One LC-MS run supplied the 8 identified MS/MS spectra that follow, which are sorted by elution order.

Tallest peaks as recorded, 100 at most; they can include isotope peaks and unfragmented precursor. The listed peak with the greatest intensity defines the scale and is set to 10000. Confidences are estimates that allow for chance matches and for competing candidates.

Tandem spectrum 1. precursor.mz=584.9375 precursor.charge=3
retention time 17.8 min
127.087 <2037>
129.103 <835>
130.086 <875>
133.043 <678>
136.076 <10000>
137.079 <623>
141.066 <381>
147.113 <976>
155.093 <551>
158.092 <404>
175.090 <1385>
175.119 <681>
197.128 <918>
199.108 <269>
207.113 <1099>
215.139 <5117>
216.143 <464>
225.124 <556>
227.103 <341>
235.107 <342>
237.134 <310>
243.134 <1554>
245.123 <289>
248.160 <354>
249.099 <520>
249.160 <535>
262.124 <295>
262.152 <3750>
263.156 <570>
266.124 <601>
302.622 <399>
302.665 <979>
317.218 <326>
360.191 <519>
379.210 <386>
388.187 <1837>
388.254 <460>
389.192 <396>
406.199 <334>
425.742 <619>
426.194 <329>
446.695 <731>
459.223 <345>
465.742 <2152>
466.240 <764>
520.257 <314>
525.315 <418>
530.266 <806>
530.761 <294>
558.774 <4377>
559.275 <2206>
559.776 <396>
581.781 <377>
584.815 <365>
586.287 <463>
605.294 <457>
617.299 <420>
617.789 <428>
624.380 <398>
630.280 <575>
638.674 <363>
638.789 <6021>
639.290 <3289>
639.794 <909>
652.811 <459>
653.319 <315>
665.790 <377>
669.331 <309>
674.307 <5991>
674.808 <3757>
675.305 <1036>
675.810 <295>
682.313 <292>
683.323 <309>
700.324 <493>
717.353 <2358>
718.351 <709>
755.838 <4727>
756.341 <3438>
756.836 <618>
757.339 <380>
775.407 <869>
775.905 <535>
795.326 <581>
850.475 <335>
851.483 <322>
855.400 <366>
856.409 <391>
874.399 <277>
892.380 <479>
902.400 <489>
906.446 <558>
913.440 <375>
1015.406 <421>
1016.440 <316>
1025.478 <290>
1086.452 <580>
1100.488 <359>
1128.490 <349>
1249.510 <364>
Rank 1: ELYAC(cam)GEGRPGTAESR, probability 99%
PTMs: carbamidomethylation on C5; Theoretical neutral mass: 1751.7897 Da; Intensity explained: 71%; Bonds covered: 9 of 15; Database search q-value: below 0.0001; Protein: Annexin (EmuJ_000925300, A0A068YE52); Position in protein: 222-237; Species: Echinococcus multilocularis; Neutral mass: 1751.791 Da
Peak identities:
136.076  Imm-Y
638.789  y12²⁺
674.307  y13²⁺
215.139  a2
755.838  y14²⁺
558.774  y11²⁺
674.808  y13²⁺+i
262.152  y2
756.341  y14²⁺+i
639.290  y12²⁺+i
717.353  y7
559.275  y11²⁺+i
465.742  y9²⁺
388.187  b3-H2O
243.134  b2
207.113  int(YA-CO)
675.305  y13²⁺+2i
639.794  y12²⁺+2i
530.266  y10²⁺
466.240  y9²⁺+i
718.351  y7+i
175.119  y1
133.043  Imm-C(cam)
137.079  Imm-Y+i
756.836  y14²⁺+2i
630.280  y12-NH3²⁺
263.156  y2+i
225.124  b2-H2O
700.324  y7-NH3
216.143  a2+i
158.092  y1-NH3
389.192  b3-H2O+i
559.776  y11²⁺+2i
757.339  y14²⁺+3i
665.790  y13-NH3²⁺
459.223  b4-H2O
235.107  int(YA)
406.199  b3
675.810  y13²⁺+3i
245.123  y2-NH3

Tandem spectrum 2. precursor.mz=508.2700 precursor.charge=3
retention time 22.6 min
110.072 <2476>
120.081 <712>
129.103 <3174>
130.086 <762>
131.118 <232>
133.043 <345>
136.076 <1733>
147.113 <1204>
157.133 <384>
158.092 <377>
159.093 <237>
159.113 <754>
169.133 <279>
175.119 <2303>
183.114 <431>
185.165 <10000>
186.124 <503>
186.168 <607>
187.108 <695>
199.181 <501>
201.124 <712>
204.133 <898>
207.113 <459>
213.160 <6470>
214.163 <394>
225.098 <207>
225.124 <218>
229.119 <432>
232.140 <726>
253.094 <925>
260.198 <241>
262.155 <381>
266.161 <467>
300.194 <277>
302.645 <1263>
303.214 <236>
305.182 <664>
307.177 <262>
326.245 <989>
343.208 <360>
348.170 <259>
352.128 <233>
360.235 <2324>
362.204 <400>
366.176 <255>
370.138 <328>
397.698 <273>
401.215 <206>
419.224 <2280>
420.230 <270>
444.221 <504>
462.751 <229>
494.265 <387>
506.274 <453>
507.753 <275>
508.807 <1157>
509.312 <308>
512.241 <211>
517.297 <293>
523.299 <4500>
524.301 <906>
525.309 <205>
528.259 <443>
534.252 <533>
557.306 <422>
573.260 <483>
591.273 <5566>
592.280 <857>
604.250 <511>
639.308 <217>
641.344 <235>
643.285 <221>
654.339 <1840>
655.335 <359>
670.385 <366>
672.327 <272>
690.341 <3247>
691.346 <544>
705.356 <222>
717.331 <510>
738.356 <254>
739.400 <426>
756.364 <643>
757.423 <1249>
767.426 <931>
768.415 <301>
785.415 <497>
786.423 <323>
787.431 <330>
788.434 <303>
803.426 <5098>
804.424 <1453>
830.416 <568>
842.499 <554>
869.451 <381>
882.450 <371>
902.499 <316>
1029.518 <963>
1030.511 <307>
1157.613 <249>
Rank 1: LDHKFDLMYGKR, probability 90%
PTMs: none; Theoretical neutral mass: 1521.7762 Da; Intensity explained: 27%; Bonds covered: 11 of 11; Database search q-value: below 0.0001; Protein: Tubulin alpha chain (EmuJ_000886400, A0A068YD59); Position in protein: 450-461; Species: Echinococcus multilocularis; Neutral mass: 1521.788 Da
Peak identities:
523.299  y4
110.072  Imm-H
360.235  y3
175.119  y1
654.339  y5
136.076  Imm-Y
1029.518  y8
767.426  y6
524.301  y4+i
201.124  a2
120.081  Imm-F
756.364  b6
506.274  y4-NH3
528.259  int(DHKF)
229.119  b2
869.451  b7
262.155  y4²⁺
158.092  y1-NH3
882.450  y7
343.208  y3-NH3
348.170  b3-H2O
366.176  b3
738.356  b6-H2O
1157.613  y9
303.214  y2
641.344  b5
705.356  y11²⁺
525.309  y4+2i

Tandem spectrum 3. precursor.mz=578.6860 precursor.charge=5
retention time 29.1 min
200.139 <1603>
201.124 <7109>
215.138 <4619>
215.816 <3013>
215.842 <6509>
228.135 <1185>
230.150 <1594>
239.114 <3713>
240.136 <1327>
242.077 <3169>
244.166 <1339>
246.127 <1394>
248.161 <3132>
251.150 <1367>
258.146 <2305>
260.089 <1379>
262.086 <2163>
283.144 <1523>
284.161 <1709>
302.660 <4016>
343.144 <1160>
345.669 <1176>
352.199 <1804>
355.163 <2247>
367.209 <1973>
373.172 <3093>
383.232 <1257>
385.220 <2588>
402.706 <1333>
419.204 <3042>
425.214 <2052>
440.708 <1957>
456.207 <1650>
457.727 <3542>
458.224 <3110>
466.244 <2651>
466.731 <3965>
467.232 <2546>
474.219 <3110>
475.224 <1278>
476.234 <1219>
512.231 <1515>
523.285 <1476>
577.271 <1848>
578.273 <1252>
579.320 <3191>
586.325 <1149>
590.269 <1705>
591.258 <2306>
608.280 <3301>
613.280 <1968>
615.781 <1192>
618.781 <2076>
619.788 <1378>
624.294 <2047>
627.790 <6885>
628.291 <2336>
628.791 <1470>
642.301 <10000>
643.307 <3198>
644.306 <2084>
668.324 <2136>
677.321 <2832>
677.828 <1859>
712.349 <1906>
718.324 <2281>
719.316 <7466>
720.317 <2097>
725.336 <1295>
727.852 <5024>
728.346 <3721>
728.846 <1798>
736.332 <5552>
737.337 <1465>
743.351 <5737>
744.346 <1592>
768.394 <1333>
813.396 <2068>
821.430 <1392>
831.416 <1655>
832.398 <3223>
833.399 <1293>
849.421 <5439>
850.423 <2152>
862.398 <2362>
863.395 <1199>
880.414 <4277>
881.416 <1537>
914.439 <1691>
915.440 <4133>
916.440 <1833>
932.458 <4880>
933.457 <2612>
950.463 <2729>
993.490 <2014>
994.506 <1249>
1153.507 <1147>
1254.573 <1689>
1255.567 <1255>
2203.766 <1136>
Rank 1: QVAHGDQITLGSDITVTC(cam)LHTPC(cam)HTK, probability 99%
PTMs: carbamidomethylation on C18 and carbamidomethylation on C23; Theoretical neutral mass: 2888.3909 Da; Intensity explained: 70%; Bonds covered: 15 of 25; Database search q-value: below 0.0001; Protein: hydroxyacylglutathione hydrolase (EmuJ_000704000, A0A068Y8E0); Position in protein: 111-136; Species: Echinococcus multilocularis; Neutral mass: 2888.394 Da
Peak identities:
642.301  y5
719.316  b7-NH3
201.124  int(TV)
627.790  y10²⁺
743.351  y6
736.332  b7
849.421  b8
727.852  y12²⁺
932.458  b9-H2O
215.138  int(IT)
880.414  y7
466.731  b9-H2O²⁺
239.114  int(HT)
608.280  b6
832.398  b8-NH3
643.307  y5+i
242.077  int(GSD-H2O)
248.161  y2
458.224  int(DQIT)
373.172  int(LGSD)
419.204  b4-NH3
677.321  y11²⁺
950.463  b9
933.457  b9-H2O+i
385.220  y3
467.232  b9-H2O²⁺+i
862.398  y7-H2O
628.291  y10²⁺+i
591.258  b6-NH3
258.146  int(LGS)
718.324  b7-H2O
262.086  int(TC(cam))
850.423  b8+i
668.324  y11-H2O²⁺
720.317  b7-NH3+i
644.306  y5+2i
618.781  y10-H2O²⁺
425.214  b8²⁺
624.294  y5-H2O
993.490  y8
367.209  y3-H2O
440.708  y7²⁺
677.828  y11²⁺+i
352.199  int(LHT)
590.269  b6-H2O
1254.573  y10
831.416  b8-H2O
200.139  a2
230.150  y2-H2O
881.416  y7+i
512.231  int(TC(cam)LH)
628.791  y10²⁺+2i
737.337  b7+i
821.430  a8
260.089  int(GSD)
251.150  int(LH)
240.136  int(LGS-H2O)
725.336  y6-H2O
833.399  b8-NH3+i
1255.567  y10+i
863.395  y7-H2O+i
228.135  b2
1153.507  y9

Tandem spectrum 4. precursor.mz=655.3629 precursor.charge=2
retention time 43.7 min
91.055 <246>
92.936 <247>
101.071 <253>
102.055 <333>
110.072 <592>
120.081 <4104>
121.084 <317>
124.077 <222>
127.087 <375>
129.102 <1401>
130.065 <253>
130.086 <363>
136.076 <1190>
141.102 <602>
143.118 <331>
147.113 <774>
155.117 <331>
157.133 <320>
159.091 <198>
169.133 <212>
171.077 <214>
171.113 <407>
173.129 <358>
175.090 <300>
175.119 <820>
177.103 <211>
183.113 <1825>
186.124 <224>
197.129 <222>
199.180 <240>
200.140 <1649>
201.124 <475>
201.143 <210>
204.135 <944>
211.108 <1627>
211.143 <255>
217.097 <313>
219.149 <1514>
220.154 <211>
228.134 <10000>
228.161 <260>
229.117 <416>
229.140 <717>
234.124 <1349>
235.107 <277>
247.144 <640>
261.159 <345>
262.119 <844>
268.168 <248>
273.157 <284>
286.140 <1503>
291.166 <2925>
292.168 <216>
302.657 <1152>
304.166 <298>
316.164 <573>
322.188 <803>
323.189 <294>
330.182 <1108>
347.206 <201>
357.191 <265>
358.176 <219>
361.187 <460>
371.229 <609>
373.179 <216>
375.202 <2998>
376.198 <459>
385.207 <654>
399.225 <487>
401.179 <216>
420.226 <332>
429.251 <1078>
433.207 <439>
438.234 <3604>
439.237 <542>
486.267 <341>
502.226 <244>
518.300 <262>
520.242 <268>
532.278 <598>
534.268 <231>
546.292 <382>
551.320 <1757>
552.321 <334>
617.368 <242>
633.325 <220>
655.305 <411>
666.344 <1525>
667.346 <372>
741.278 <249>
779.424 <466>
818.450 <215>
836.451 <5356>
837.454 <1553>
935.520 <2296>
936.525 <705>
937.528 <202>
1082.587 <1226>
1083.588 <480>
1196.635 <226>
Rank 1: INFVGIDIFSGK, probability 99%
PTMs: none; Theoretical neutral mass: 1308.7078 Da; Intensity explained: 74%; Bonds covered: 11 of 11; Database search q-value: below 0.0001; Protein: Eukaryotic translation initiation factor 5A (EmuJ_000749800, A0A068YCD1); Position in protein: 76-87; Species: Echinococcus multilocularis; Neutral mass: 1308.711 Da
Peak identities:
228.134  b2
836.451  y8
120.081  Imm-F
438.234  y4
375.202  b3
291.166  y3
935.520  y9
551.320  y5
200.140  a2
211.108  b2-NH3
837.454  y8+i
666.344  y6
219.149  int(FV-CO)
286.140  int(GID)
129.102  y1-H2O
234.124  int(NF-CO)
1082.587  y10
204.135  y2
262.119  int(NF)
147.113  y1
229.140  b2+i
936.525  y9+i
385.207  int(VGID)
247.144  int(FV)
439.237  y4+i
399.225  int(GIDI)
1083.588  y10+i
201.124  int(ID-CO)
779.424  y7
361.187  int(NFV)
229.117  int(ID)
171.113  int(GI)
667.346  y6+i
130.086  y1-NH3
261.159  int(IF)
552.321  y5+i
420.226  y4-H2O
143.118  int(GI-CO)
121.084  Imm-F+i
217.097  int(FS-H2O)
304.166  int(FVG)
273.157  y3-H2O
235.107  int(FS)
357.191  b3-H2O
1196.635  y11
186.124  y2-H2O
358.176  b3-NH3
292.168  y3+i
220.154  int(FV-CO)+i
201.143  a2+i
937.528  y9+2i
347.206  a3

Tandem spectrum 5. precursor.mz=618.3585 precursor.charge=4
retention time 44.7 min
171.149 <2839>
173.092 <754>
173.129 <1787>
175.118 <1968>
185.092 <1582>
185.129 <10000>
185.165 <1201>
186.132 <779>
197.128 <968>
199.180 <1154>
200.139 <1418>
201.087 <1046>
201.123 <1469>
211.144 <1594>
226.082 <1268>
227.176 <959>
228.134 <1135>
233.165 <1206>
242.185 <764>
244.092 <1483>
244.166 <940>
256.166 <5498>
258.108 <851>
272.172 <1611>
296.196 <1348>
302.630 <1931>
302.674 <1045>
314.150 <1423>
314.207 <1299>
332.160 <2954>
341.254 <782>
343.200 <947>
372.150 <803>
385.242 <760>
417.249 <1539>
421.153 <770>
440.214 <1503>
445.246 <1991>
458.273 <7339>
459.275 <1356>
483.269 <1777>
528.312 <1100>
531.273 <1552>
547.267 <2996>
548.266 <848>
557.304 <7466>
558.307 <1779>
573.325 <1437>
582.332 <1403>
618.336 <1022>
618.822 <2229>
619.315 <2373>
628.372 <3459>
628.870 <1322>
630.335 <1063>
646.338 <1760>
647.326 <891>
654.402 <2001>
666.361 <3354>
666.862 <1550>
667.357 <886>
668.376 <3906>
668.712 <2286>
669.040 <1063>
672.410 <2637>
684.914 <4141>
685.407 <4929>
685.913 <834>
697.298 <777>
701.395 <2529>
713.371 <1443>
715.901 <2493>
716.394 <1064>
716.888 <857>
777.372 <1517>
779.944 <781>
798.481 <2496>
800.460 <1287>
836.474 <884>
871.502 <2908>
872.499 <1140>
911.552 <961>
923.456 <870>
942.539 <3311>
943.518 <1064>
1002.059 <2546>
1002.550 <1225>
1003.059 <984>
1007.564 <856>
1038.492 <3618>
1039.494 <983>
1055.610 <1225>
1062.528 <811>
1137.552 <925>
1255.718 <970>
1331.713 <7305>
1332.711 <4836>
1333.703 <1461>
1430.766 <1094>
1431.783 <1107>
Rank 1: LAALVPSFLKVPYC(cam)LLKPTSPR, probability 90%
PTMs: carbamidomethylation on C14; Theoretical neutral mass: 2469.4182 Da; Intensity explained: 44%; Bonds covered: 14 of 21; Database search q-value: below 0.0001; Protein: Dehydrogenase:reductase SDR family (EmuJ_000410100, A0A068XWW4); Position in protein: 390-411; Species: Echinococcus multilocularis; Neutral mass: 2469.405 Da
Peak identities:
185.129  b2
557.304  y5
1331.713  y11
256.166  b3
685.407  y6
1332.711  y11+i
668.376  y17³⁺
666.361  y11²⁺
332.160  int(PSF)
672.410  int(PSFLKV)
1002.059  y17²⁺
701.395  y18³⁺
798.481  y7
715.901  y12²⁺
668.712  y17³⁺+i
445.246  int(PSFL)
175.118  y1
558.307  y5+i
272.172  y2
666.862  y11²⁺+i
314.150  int(PSF-H2O)
1430.766  y12
911.552  y8
343.200  y6²⁺
647.326  int(PYC(cam)LL)
667.357  y11²⁺+2i
836.474  y14²⁺
341.254  int(LKV)
779.944  y13²⁺
186.132  b2+i
421.153  int(PYC(cam))
Probable second peptide in the scan: GAENIISLLAAVKDPVSR [z=3] - b3 258.108, b4 372.150, y4 458.273, y7 800.460, y8 871.502, y9 942.539

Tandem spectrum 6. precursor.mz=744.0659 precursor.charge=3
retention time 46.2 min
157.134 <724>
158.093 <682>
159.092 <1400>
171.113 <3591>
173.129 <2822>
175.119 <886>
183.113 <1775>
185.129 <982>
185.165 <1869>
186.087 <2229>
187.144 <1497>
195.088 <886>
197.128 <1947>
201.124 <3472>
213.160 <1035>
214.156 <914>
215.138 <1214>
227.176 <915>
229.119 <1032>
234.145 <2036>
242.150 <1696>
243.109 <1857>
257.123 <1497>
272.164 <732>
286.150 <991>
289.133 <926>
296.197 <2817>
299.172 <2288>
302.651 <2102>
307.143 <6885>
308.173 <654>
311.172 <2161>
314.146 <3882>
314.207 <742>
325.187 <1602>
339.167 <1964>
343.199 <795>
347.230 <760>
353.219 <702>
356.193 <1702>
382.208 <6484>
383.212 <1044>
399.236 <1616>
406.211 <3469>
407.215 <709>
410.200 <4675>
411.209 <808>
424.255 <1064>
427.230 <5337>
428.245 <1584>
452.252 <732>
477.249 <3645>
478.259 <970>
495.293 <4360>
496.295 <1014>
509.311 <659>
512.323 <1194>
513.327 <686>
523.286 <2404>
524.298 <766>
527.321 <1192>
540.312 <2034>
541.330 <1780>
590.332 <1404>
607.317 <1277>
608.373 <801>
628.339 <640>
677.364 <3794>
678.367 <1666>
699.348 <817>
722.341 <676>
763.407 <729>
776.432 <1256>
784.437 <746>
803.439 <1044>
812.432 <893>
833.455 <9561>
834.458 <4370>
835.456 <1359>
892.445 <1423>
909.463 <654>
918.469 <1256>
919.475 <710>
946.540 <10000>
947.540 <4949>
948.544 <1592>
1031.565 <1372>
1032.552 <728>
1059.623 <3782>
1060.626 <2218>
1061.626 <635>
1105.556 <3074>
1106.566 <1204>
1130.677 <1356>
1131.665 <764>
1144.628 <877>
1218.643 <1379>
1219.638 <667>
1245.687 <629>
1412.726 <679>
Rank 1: VTIVEYLGHIGGVGIDMEISK, probability 99%
PTMs: none; Theoretical neutral mass: 2229.1715 Da; Intensity explained: 14%; Bonds covered: 12 of 20; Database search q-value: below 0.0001; Protein: Dihydrolipoyl dehydrogenase (EmuJ_000870200, A0A068Y997); Position in protein: 225-245; Species: Echinococcus multilocularis; Neutral mass: 2229.176 Da
Peak identities:
201.124  b2
1105.556  y11
173.129  a2
296.197  b3-H2O
234.145  y2
183.113  b2-H2O
892.445  y8
1218.643  y12
607.317  y5
1106.566  y11+i
803.439  b16-H2O²⁺
347.230  y3
314.207  b3
763.407  y15²⁺
1412.726  y14
722.341  y6
1219.638  y12+i
909.463  y17²⁺
Probable second peptide in the scan: LGANAILGVSLAVC(cam)K [z=2] - b2 171.113, b3 242.150, y2 307.143, b4 356.193, y3 406.211, b5 427.230, y4 477.249, b6 540.312, y5 590.332, y6 677.364, y7 776.432, y8 833.455, y9 946.540, y10 1059.623

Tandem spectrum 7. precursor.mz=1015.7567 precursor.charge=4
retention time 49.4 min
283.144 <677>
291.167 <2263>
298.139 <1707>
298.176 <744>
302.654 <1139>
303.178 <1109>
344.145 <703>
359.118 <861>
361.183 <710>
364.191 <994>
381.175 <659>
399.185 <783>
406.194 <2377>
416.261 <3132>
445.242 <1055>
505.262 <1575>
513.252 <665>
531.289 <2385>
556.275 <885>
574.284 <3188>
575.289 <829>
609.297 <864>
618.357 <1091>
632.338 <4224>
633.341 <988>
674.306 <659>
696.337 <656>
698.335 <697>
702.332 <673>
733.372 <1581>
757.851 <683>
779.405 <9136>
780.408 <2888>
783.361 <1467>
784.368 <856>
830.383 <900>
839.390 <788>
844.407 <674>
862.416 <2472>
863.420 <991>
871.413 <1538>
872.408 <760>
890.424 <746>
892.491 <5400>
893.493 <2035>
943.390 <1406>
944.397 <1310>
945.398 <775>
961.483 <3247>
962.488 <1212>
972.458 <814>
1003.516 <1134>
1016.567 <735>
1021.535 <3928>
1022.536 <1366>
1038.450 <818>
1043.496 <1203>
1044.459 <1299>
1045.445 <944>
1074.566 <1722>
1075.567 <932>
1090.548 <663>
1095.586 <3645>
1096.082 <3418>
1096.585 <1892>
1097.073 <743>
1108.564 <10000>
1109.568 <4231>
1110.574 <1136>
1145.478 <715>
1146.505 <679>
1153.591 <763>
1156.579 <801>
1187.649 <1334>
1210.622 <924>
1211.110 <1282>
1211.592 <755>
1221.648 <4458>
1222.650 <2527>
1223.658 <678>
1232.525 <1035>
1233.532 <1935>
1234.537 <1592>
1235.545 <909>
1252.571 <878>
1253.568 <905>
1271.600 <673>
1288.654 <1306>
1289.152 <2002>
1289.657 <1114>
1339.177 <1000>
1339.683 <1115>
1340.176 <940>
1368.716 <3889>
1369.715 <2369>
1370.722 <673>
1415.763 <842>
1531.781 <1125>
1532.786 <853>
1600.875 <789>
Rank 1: SYLNTSSTDSITLTGVDDPSIYEGKDILIVEDIVDSGK, probability 99%
PTMs: none; Theoretical neutral mass: 4058.9947 Da; Intensity explained: 28%; Bonds covered: 16 of 37; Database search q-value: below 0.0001; Protein: Hypoxanthine phosphoribosyltransferase (EmuJ_000758800, A0A068YCV1); Position in protein: 153-190; Species: Echinococcus multilocularis; Neutral mass: 4058.998 Da
Peak identities:
1095.586  y20²⁺
1096.082  y20²⁺+i
961.483  y9
862.416  y8
406.194  y4
291.167  y3
1289.152  y24²⁺+i
1096.585  y20²⁺+2i
1074.566  y10
733.372  y7
505.262  y5
1187.649  y11
1288.654  y24²⁺
962.488  y9+i
1339.683  y25²⁺+i
1289.657  y24²⁺+2i
618.357  y6
1339.177  y25²⁺
364.191  b3
863.420  y8+i
1340.176  y25²⁺+2i
1075.567  y10+i
1210.622  y22²⁺
1253.568  b12-NH3
1252.571  b12-H2O
1415.763  y13
1038.450  b10-H2O
1600.875  y15
298.176  int(PSI)
344.145  int(VED)
844.407  y8-H2O
Probable second peptide in the scan: GILEYTEDQVVSTDFLSTTC(cam)SSTFDAR [z=3] - y3 361.183, y5 609.297, y7 783.361, y8 943.390, y11 1232.525

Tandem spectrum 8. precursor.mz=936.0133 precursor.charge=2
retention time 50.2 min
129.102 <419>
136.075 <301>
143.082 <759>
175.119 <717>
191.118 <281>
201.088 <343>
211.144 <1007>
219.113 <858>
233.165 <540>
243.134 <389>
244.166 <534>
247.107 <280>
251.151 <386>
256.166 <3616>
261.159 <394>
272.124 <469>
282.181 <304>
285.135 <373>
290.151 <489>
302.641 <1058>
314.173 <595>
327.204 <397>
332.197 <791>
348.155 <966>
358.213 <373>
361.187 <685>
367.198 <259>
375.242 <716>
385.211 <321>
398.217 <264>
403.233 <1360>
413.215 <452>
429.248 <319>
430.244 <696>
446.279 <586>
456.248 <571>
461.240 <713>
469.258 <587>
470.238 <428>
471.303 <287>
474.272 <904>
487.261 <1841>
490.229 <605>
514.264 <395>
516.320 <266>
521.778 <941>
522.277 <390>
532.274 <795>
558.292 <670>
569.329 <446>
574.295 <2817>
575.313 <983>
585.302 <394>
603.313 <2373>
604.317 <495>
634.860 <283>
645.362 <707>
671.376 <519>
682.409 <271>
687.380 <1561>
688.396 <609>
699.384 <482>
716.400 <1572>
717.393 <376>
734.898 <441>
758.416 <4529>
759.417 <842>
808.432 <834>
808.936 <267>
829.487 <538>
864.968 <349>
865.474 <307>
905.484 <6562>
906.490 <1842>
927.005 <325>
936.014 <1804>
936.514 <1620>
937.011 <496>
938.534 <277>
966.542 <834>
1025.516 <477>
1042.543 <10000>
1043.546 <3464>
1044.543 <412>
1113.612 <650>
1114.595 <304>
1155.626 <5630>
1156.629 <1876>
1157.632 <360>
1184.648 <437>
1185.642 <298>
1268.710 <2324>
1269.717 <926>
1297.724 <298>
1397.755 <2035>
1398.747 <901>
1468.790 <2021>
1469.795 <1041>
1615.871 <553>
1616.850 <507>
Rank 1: AALFAELLHFAISGPGTR, probability 99%
PTMs: none; Theoretical neutral mass: 1870.0101 Da; Intensity explained: 85%; Bonds covered: 14 of 17; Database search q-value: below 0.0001; Protein: Annexin (EmuJ_000925300, A0A068YE52); Position in protein: 292-309; Species: Echinococcus multilocularis; Neutral mass: 1870.012 Da
Peak identities:
1042.543  y10
905.484  y9
1155.626  y11
758.416  y8
256.166  b3
1043.546  y10+i
574.295  y6
603.313  b6
1268.710  y12
1397.755  y13
1468.790  y14
1156.629  y11+i
906.490  y9+i
487.261  y5
936.014  precursor²⁺
936.514  precursor²⁺+i
716.400  b7
687.380  y7
403.233  b4
1469.795  y14+i
348.155  int(FAE)
521.778  y10²⁺
1269.717  y12+i
474.272  b5
1398.747  y13+i
219.113  int(FA)
759.417  y8+i
808.432  y15²⁺
966.542  b9
332.197  int(ALF)
143.082  b2
175.119  y1
375.242  a4
461.240  int(LFAE)
430.244  y4
1113.612  b10
314.173  int(AEL)
469.258  y5-H2O
446.279  a5
1615.871  y15
233.165  int(LF-CO)
829.487  b8
937.011  precursor²⁺+2i
604.317  b6+i
699.384  y13²⁺
1025.516  y10-NH3
413.215  y4-NH3
734.898  y14²⁺
1184.648  b11
470.238  y5-NH3
1044.543  y10+2i
261.159  int(LF)
585.302  b6-H2O
522.277  y10²⁺+i
243.134  int(EL)
251.151  int(LH)
285.135  int(HF)
1157.632  y11+2i
864.968  y16²⁺
201.088  int(AE)
927.005  precursor-H2O²⁺
865.474  y16²⁺+i
1185.642  b11+i
1297.724  b12
634.860  y12²⁺
191.118  int(FA-CO)
808.936  y15²⁺+i
398.217  int(LHF)

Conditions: In terms of species, the sample is from Echinococcus multilocularis. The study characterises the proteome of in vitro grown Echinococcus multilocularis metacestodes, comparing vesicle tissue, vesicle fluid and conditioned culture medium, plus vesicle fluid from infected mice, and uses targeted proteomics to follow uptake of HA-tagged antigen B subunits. Recorded for this sample: material: metacestode vesicle tissue; method: nanoLC C18, Q Exactive, data-dependent label-free. The enzyme used for digestion was trypsin. Fragmentation used: HCD.